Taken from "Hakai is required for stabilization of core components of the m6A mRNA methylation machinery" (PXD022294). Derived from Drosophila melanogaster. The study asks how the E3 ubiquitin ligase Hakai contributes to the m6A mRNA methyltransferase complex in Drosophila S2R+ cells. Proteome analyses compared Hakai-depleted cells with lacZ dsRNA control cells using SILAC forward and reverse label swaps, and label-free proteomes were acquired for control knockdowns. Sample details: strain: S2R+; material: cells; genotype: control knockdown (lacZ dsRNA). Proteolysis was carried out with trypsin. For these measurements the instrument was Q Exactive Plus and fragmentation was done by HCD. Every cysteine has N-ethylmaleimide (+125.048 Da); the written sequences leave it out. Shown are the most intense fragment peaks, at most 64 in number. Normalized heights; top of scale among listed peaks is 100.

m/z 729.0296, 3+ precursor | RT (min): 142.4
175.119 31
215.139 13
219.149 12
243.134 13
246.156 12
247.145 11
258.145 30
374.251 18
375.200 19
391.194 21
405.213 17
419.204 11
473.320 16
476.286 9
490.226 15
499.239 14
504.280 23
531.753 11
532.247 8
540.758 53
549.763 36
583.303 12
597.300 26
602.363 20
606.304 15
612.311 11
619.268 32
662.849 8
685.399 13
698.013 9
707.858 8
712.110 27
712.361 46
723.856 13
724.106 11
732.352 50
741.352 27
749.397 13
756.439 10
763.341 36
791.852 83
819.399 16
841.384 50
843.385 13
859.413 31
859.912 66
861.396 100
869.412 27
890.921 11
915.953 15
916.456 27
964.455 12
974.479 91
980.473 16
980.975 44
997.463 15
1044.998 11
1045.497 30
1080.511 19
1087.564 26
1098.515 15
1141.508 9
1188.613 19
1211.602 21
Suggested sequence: EGRPTAEQQTLIELEDQ(+0.98)AR
Estimated probability: 98%
Modifications: deamidation on Q17
Molecular formula: C90H149N27O36
Precursor error: +0.5 ppm
Neutral mass: 2184.067 Da
Residues the ladder does not order: E1-A6
Marked peaks: 861.40: y7; 974.48: y8; 540.76: b10-H2O 2+; 732.35: y6; 549.76: b10 2+; 619.27: y5; 175.12: y1; 741.35: b7; 869.41: b8; 597.30: b11-H2O 2+; 1087.56: y9; 1211.60: b11; 375.20: y3; 1188.61: y10; 1080.51: b10-H2O; 1098.52: b10; 606.30: b11 2+; 490.23: y4; 997.46: b9; 499.24: b9 2+; 843.39: y7-H2O; 243.13: int(IE); 215.14: int(TL); 246.16: y2; 612.31: b6; 662.85: b12 2+